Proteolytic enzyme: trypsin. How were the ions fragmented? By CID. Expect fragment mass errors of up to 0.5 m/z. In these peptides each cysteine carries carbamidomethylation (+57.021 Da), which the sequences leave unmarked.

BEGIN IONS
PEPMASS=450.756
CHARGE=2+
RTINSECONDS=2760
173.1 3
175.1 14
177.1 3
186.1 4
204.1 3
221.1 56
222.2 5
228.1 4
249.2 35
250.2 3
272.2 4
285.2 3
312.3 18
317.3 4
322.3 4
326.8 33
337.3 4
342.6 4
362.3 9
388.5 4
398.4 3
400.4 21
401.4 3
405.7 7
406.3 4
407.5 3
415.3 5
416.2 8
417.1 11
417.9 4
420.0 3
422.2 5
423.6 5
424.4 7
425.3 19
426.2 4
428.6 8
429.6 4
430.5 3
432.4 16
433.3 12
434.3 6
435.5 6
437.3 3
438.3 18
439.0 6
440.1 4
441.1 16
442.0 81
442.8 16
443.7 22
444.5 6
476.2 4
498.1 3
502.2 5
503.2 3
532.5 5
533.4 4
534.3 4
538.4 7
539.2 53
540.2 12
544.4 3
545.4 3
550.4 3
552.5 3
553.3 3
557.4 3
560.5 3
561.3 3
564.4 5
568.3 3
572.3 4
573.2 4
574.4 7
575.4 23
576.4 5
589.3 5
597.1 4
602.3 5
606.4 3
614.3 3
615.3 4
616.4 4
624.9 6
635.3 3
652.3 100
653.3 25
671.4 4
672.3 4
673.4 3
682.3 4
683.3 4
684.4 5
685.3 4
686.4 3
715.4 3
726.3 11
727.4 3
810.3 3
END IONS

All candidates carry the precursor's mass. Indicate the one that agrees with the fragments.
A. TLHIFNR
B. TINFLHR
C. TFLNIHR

C
The counts of b and y ions that match are 4 for A, 9 for B and 12 for C.

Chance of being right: 0.99
What each peak is: 175.1: y1 | 221.1: a2 | 249.2: b2 | 312.3: y2 | 326.8: y5(2+) | 362.3: b3 | 400.4: y6(2+) | 425.3: y3 | 426.2: y3+i | 442.0: prec-H2O(2+) | 476.2: b4 | 539.2: y4 | 540.2: y4+i | 589.3: b5 | 652.3: y5 | 653.3: y5+i | 726.3: b6 | 727.4: b6+i